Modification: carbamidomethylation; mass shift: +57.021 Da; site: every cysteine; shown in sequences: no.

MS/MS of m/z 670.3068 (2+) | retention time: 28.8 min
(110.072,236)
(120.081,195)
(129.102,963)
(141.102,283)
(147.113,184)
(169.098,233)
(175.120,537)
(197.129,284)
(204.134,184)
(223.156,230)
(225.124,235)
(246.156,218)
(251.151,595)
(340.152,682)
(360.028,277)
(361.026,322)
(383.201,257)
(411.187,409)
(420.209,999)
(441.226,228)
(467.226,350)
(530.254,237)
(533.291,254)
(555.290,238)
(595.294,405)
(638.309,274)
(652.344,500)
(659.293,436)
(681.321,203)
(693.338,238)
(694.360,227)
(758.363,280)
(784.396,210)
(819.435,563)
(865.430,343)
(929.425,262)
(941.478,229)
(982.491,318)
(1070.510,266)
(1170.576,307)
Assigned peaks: {"110.07": "imm(H)", "175.12": "y1", "197.13": "a2", "225.12": "b2", "246.16": "y2", "340.15": "b3", "411.19": "b4", "530.25": "y4", "595.29": "y5-64", "638.31": "p-64^2", "659.29": "y5", "681.32": "b7", "694.36": "y6-64", "758.36": "y6", "865.43": "y8-64", "929.43": "y8"}
Proposed sequence: [-17.0265]-QIDAGNVEM[+15.9949]HAR
Confidence: 0.99
Formula: C54H86N18O20S | Calculated monoisotopic mass: 1338.5986 Da | Error: +0.3 ppm | Explained intensity: 38% | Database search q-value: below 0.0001 | Protein match: succinate dehydrogenase (sdhA, Q0RE27) | Protein positions: 185-196 | Organism: Frankia alni | Observed mass: 1338.599 Da

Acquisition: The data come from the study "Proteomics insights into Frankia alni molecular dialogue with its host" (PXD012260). The sample originates from Frankia alni ACN14a. Sample conditions: strain: ACN14a. The peptides come from proteins digested with trypsin. MS instrument: Q Exactive.